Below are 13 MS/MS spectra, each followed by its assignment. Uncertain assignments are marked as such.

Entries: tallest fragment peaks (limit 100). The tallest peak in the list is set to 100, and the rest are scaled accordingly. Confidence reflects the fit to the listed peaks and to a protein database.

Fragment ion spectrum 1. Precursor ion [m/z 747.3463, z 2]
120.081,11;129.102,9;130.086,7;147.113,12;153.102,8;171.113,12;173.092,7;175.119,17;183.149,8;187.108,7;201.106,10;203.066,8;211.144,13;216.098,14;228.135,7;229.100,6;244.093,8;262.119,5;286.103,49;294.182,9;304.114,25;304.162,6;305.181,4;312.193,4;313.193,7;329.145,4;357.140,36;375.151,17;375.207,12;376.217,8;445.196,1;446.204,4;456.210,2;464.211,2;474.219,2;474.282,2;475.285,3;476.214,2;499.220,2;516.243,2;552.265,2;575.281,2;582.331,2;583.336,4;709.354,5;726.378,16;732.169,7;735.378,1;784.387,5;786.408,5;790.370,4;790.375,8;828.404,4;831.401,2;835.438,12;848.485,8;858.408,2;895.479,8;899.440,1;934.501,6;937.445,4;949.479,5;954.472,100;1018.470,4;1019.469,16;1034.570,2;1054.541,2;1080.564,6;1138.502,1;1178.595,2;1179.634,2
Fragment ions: 175.119 [y1] | 304.162 [y2] | 790.375 [y6] | 1018.470 [y8] | 203.066 [b2] | 304.114 [b3] | 375.151 [b4] | 474.219 [b5] | 516.243 [y4-CH4SO] | 726.378 [y6-CH4SO] | 954.472 [y8-CH4SO] | 286.103 [b3-H2O] | 357.140 [b4-H2O] | 456.210 [b5-H2O] | 1019.469 [y8 isotope]
Call: SDTAVPMPLM(+15.99)EER selected as M+2, probable
Explained intensity: 50%
Bonds covered: 7 of 12
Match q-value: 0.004
Neutral mass: 1492.678 Da (M+2 peak)

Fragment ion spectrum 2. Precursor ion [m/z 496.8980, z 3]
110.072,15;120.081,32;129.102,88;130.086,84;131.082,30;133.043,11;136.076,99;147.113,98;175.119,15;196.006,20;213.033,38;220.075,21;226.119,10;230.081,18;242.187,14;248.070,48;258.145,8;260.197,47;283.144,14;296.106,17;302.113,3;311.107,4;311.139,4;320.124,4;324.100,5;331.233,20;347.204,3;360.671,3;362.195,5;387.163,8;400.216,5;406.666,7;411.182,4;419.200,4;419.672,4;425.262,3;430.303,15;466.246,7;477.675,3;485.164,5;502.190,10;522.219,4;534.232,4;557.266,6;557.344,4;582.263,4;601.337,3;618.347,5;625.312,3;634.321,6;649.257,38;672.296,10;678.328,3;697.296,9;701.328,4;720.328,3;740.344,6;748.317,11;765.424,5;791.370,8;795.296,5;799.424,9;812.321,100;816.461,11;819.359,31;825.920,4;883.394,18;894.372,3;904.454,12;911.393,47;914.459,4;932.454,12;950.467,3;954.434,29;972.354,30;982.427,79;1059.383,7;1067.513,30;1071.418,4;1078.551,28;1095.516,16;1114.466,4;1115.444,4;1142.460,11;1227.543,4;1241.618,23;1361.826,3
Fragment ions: 147.113 [y1] | 260.197 [y2] | 331.233 [y3] | 430.303 [y4] | 816.461 [y7] | 466.246 [y8^2] | 1078.551 [y9] | 1241.618 [y10] | 701.328 [y11^2] | 248.070 [b2] | 1059.383 [b8] | 129.102 [y1-H2O] | 130.086 [y1-NH3] | 242.187 [y2-H2O] | 799.424 [y7-NH3] | 400.216 [y7-NH3^2] | 914.459 [y8-NH3] | 220.075 [a2] | 387.163 [int. DRD] | 502.190 [int. DRDD] | 534.232 [int. FDRD] | 120.081 [imm F] | 133.043 [imm C(cam)] | 136.076 [imm Y]
Call: SC(+57.02)YFDRDDVALK, secure
Explained intensity: 46%
Bonds covered: 9 of 11
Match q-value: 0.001
Neutral mass: 1487.672 Da

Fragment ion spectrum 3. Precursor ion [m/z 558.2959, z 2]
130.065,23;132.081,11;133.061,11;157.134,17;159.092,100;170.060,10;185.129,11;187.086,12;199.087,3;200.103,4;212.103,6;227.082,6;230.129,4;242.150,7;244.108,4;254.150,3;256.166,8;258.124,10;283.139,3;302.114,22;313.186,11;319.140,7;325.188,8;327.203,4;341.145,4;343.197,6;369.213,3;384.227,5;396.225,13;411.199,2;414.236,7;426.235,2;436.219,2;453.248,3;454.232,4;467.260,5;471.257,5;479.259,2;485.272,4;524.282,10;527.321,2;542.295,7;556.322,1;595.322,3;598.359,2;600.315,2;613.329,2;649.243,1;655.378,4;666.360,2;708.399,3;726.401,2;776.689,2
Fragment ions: 133.061 [y2] | 319.140 [y3] | 185.129 [b2] | 313.186 [b3] | 384.227 [b4] | 471.257 [b5] | 542.295 [b6] | 655.378 [b7] | 453.248 [b5-H2O] | 454.232 [b5-NH3] | 524.282 [b6-H2O] | 708.399 [b8-H2O] | 157.134 [a2] | 200.103 [int. QA] | 230.129 [int. AW-CO] | 242.150 [int. LQ] | 244.108 [int. WG] | 256.166 [int. ALA] | 258.124 [int. AW] | 327.203 [int. ALAA] | 343.197 [int. ASAL] | 159.092 [imm W]
Call: ALQASALAAWGG, secure
Explained intensity: 59%
Bonds covered: 8 of 11
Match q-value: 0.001
Neutral mass: 1114.577 Da

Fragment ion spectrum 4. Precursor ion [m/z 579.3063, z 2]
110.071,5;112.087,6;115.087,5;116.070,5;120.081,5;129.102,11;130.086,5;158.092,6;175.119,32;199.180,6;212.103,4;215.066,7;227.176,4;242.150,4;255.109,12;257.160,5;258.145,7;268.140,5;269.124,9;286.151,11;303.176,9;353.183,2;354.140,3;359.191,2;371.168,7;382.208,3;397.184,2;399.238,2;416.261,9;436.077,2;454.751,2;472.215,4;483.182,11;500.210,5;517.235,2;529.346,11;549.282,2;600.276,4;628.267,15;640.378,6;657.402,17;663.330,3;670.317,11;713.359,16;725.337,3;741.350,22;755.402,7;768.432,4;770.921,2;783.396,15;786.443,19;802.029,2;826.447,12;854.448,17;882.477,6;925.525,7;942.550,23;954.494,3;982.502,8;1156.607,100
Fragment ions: none
Call: not identified
Neutral mass: 1156.598 Da

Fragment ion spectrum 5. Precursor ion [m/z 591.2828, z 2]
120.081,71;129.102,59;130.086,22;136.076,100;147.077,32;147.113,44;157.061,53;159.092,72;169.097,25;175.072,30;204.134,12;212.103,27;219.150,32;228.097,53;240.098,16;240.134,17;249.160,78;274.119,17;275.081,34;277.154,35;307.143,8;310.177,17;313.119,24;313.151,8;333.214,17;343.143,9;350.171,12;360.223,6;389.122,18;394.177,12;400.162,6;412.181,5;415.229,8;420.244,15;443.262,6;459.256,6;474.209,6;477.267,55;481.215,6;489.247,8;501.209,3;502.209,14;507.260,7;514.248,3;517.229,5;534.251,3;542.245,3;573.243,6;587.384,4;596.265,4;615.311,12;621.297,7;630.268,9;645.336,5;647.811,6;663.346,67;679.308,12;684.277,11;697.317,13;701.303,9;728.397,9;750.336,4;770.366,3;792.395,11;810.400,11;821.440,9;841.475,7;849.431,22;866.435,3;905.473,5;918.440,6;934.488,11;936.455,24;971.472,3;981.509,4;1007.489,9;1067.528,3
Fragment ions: 147.113 [y1] | 333.214 [y3] | 420.244 [y4] | 477.267 [y5] | 663.346 [y6] | 849.431 [y7] | 936.455 [y8] | 1007.489 [y9] | 175.072 [b2] | 129.102 [y1-H2O] | 130.086 [y1-NH3] | 459.256 [y5-H2O] | 645.336 [y6-H2O] | 918.440 [y8-H2O] | 157.061 [b2-H2O] | 228.097 [b3-H2O] | 501.209 [b5-H2O] | 147.077 [a2] | 159.092 [imm W]
Call: SSASWWGSSVK, secure
Explained intensity: 42%
Bonds covered: 8 of 10
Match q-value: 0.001
Neutral mass: 1180.551 Da

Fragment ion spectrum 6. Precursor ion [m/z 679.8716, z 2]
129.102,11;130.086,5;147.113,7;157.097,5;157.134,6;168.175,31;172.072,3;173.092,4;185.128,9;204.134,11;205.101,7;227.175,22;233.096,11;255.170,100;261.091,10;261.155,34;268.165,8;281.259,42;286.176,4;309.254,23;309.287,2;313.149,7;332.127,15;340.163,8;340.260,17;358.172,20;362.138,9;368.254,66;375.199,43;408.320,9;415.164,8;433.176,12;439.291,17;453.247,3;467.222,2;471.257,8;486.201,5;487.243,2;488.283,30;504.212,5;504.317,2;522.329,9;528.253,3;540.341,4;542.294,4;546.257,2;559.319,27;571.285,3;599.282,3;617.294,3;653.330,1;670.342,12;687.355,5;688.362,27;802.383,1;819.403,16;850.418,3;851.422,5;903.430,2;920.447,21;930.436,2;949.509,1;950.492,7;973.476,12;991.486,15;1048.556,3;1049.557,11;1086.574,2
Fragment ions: 147.113 [y1] | 204.134 [y2] | 261.155 [y3] | 375.199 [y4] | 488.283 [y5] | 559.319 [y6] | 688.362 [y7] | 819.403 [y8] | 920.447 [y9] | 991.486 [y10] | 255.170 [b2] | 368.254 [b3] | 439.291 [b4] | 540.341 [b5] | 129.102 [y1-H2O] | 130.086 [y1-NH3] | 358.172 [y4-NH3] | 471.257 [y5-NH3] | 542.294 [y6-NH3] | 802.383 [y8-NH3] | 903.430 [y9-NH3] | 973.476 [y10-H2O] | 487.243 [y10-H2O^2] | 522.329 [b5-H2O] | 227.175 [a2] | 340.260 [a3] | 157.134 [int. LA-CO] | 172.072 [int. NG] | 173.092 [int. AT] | 185.128 [int. LA] | 205.101 [int. TM-CO] | 233.096 [int. TM] | 261.091 [int. ME] | 268.165 [int. LAT-H2O] | 286.176 [int. LAT] | 332.127 [int. MEA] | 362.138 [int. TME] | 433.176 [int. ATME]
Call: (+27.99)-LLLATMEALNGGK, probable
Explained intensity: 74%
Bonds covered: 11 of 12
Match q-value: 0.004
Neutral mass: 1357.729 Da

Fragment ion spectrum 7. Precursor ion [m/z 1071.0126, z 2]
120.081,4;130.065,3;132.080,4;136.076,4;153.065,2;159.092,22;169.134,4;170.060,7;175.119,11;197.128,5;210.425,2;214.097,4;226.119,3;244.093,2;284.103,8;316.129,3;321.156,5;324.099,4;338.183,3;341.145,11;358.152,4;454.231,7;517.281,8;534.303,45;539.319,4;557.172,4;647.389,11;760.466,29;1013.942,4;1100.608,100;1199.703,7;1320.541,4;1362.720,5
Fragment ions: 175.119 [y1] | 338.183 [y2] | 534.303 [y4] | 647.389 [y5] | 760.466 [y6] | 1100.608 [y9] | 358.152 [b3] | 321.156 [y2-NH3] | 517.281 [y4-NH3] | 284.103 [b2-NH3] | 169.134 [int. VP-CO] | 197.128 [int. VP] | 226.119 [int. PQ] | 244.093 [int. QD] | 341.145 [int. PQD] | 454.231 [int. PQDL] | 136.076 [imm Y] | 159.092 [imm W]
Call: WNGEGSM(+15.99)YVPQDLLPVYR selected as M+1, probable
Explained intensity: 82%
Bonds covered: 7 of 17
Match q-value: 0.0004
Neutral mass: 2140.011 Da (M+1 peak)

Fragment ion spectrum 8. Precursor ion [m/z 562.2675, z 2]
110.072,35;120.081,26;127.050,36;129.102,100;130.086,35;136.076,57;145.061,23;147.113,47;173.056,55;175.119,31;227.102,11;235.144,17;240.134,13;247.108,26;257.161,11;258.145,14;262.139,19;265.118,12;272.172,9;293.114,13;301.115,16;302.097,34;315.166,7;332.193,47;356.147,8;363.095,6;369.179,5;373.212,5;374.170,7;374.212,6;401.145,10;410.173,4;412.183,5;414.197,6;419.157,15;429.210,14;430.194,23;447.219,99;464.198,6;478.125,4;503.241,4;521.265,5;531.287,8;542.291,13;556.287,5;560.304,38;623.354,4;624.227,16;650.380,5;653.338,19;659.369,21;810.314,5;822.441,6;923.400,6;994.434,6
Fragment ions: 147.113 [y1] | 262.139 [y2] | 464.198 [y4] | 624.227 [y5] | 810.314 [y6] | 923.400 [y7] | 994.434 [y8] | 129.102 [y1-H2O] | 130.086 [y1-NH3]
Call: KALWC(+57.02)SDDK selected as M+1, probable
Explained intensity: 22%
Bonds covered: 7 of 8
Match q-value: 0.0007
Neutral mass: 1122.520 Da (M+1 peak)

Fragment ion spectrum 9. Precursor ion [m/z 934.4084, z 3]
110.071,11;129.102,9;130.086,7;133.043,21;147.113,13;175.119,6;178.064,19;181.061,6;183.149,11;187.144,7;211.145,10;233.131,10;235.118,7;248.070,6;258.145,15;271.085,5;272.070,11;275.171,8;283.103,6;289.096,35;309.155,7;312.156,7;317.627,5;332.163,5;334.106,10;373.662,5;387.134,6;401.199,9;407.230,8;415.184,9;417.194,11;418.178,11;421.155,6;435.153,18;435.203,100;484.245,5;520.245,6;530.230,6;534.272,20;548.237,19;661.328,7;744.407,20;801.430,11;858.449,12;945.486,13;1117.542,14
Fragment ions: 147.113 [y1] | 275.171 [y2] | 435.203 [y3] | 534.272 [y4] | 744.407 [y6] | 801.430 [y7] | 858.449 [y8] | 945.486 [y9] | 1117.542 [y11] | 401.199 [b4] | 548.237 [b5] | 661.328 [b6] | 129.102 [y1-H2O] | 130.086 [y1-NH3] | 258.145 [y2-NH3] | 417.194 [y3-H2O] | 418.178 [y3-NH3] | 312.156 [b3-H2O] | 530.230 [b5-H2O] | 187.144 [a2] | 520.245 [a5] | 183.149 [int. PL-CO] | 211.145 [int. PL] | 248.070 [int. SC(+57.02)] | 289.096 [int. C(+57.02)Q] | 332.163 [int. AM(+15.99)I] | 334.106 [int. DAM(+15.99)] | 421.155 [int. M(+15.99)IC(+57.02)] | 435.153 [int. TDAM(+15.99)] | 133.043 [imm C(cam)]
Call: ITDAM(+15.99)IC(+57.02)AGGSGASSC(+57.02)QGDSGGPLVC(+57.02)QK selected as M+1, probable
Explained intensity: 78%
Bonds covered: 12 of 27
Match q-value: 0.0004
Neutral mass: 2800.203 Da (M+1 peak)

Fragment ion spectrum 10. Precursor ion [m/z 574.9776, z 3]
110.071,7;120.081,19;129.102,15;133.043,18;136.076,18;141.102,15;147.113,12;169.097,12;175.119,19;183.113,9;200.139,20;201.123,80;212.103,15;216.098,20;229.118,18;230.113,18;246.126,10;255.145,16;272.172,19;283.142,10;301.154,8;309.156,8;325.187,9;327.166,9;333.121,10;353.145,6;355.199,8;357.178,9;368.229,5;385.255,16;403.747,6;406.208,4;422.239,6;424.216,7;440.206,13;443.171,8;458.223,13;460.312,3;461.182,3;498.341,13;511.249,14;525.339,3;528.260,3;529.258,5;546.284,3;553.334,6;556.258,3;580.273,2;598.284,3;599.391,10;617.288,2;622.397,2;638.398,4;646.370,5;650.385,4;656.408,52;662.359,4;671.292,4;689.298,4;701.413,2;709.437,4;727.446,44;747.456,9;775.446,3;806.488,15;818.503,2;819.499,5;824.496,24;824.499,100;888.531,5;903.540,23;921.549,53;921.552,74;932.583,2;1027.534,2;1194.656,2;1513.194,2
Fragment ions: 175.119 [y1] | 272.172 [y2] | 385.255 [y3] | 498.341 [y4] | 599.391 [y5] | 656.408 [y6] | 727.446 [y7] | 824.499 [y8] | 921.552 [y9] | 1194.656 [y11] | 229.118 [b2] | 357.178 [b3] | 458.223 [b4] | 529.258 [b5] | 689.298 [b6] | 255.145 [y2-NH3] | 368.229 [y3-NH3] | 638.398 [y6-H2O] | 709.437 [y7-H2O] | 806.488 [y8-H2O] | 403.747 [y8-H2O^2] | 903.540 [y9-H2O] | 511.249 [b5-H2O] | 201.123 [a2] | 141.102 [int. PA-CO] | 169.097 [int. PA] | 212.103 [int. QT-H2O] | 230.113 [int. QT] | 327.166 [int. PAGT] | 333.121 [int. TAC(+57.02)] | 424.216 [int. PPAGT] | 461.182 [int. QTAC(+57.02)] | 553.334 [int. PAGTIL] | 133.043 [imm C(cam)]
Call: N(+0.98)IQTAC(+57.02)LPPAGTILPR, secure
Explained intensity: 65%
Bonds covered: 14 of 15
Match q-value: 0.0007
Neutral mass: 1721.911 Da

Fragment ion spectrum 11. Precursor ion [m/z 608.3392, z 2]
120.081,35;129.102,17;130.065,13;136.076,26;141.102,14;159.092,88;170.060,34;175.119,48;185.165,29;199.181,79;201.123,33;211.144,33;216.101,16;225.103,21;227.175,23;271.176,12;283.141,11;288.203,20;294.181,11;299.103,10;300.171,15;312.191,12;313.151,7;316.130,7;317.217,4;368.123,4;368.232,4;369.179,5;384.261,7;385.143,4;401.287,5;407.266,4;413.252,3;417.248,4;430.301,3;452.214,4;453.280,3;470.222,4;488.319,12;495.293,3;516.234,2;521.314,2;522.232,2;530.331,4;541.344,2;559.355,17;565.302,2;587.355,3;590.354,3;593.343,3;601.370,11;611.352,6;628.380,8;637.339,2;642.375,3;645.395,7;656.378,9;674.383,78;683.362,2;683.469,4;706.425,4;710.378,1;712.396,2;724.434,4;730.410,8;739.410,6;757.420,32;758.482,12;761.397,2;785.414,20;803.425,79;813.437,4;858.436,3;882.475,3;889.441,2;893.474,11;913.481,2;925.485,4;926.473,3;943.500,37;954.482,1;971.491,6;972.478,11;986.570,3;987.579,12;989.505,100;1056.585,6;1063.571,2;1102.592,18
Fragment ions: 175.119 [y1] | 288.203 [y2] | 401.287 [y3] | 488.319 [y4] | 559.355 [y5] | 674.383 [y6] | 803.425 [y7] | 989.505 [y8] | 1102.592 [y9] | 227.175 [b2] | 413.252 [b3] | 271.176 [y2-NH3] | 384.261 [y3-NH3] | 541.344 [y5-H2O] | 656.378 [y6-H2O] | 785.414 [y7-H2O] | 971.491 [y8-H2O] | 972.478 [y8-NH3] | 199.181 [a2] | 201.123 [int. SL] | 300.171 [int. LW] | 316.130 [int. WE] | 159.092 [imm W]
Call: ILWES(+27.99)ASLLR, probable
Explained intensity: 55%
Bonds covered: 9 of 9
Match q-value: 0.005
Neutral mass: 1214.664 Da

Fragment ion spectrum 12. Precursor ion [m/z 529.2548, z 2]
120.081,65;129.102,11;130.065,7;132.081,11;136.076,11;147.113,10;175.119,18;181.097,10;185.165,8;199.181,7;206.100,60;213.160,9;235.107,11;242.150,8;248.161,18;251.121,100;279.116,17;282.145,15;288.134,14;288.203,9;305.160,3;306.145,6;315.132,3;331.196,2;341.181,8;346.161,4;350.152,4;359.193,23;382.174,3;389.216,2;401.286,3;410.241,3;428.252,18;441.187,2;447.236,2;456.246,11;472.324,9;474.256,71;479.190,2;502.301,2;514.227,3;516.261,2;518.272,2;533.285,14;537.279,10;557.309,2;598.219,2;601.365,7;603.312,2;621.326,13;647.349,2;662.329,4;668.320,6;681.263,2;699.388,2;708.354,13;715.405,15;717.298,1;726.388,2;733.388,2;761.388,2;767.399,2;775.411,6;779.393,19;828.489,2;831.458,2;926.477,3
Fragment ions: 147.113 [y1] | 248.161 [y2] | 474.256 [y4] | 621.326 [y5] | 708.354 [y6] | 779.393 [y7] | 279.116 [b2] | 350.152 [b3] | 129.102 [y1-H2O] | 359.193 [y3-H2O] | 456.246 [y4-H2O] | 603.312 [y5-H2O] | 761.388 [y7-H2O] | 251.121 [a2] | 235.107 [int. SF] | 288.134 [int. FAS-H2O] | 306.145 [int. FAS] | 120.081 [imm F]
Call: MFASFPT(+27.99)TK, probable
Explained intensity: 55%
Bonds covered: 6 of 8
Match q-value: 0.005
Neutral mass: 1056.495 Da

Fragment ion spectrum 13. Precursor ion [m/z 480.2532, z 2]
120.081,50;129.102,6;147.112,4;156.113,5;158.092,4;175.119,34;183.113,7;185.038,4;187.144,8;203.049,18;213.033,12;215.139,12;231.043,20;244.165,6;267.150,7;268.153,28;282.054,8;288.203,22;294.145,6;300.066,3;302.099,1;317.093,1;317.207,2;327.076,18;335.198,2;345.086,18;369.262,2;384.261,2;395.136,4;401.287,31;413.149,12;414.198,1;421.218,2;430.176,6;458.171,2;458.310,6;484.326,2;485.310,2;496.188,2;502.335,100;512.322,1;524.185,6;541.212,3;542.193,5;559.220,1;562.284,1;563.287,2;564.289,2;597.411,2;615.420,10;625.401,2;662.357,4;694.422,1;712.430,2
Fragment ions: 175.119 [y1] | 288.203 [y2] | 401.287 [y3] | 502.335 [y4] | 615.420 [y5] | 231.043 [b2] | 345.086 [b3] | 458.171 [b4] | 559.220 [b5] | 158.092 [y1-NH3] | 384.261 [y3-NH3] | 484.326 [y4-H2O] | 485.310 [y4-NH3] | 597.411 [y5-H2O] | 712.430 [y6-NH3] | 213.033 [b2-H2O] | 327.076 [b3-H2O] | 541.212 [b5-H2O] | 542.193 [b5-NH3] | 203.049 [a2] | 317.093 [a3] | 430.176 [a4] | 187.144 [int. IT-CO] | 215.139 [int. IT]
Call: C(+39.99)SNITIIR, favoured
Neutral mass: 958.492 Da

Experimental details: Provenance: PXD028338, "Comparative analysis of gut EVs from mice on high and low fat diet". Sample organism: Mus musculus. The study asks whether the gut senses metabolic changes and passes them to other tissues through extracellular vesicles. Small intestine-derived extracellular vesicles from mice fed a low-fat diet (healthy) or a high-fat diet (diet-induced prediabetes) were compared by label-free proteomics, with three mice per diet. Small intestine cultured overnight in EV-depleted RPMI; EVs isolated from the conditioned medium by differential ultracentrifugation and sucrose cushion; FASP trypsin digestion; nano-LC C18 Orbitrap positive-mode data-dependent top-15 HCD MS/MS. Recorded for this sample: material: small intestine-derived extracellular vesicles; treatment: high-fat diet; extract: ultracentrifugation and sucrose cushion EV pellet. The peptides result from digestion with trypsin. The spectra were recorded on Q Exactive HF.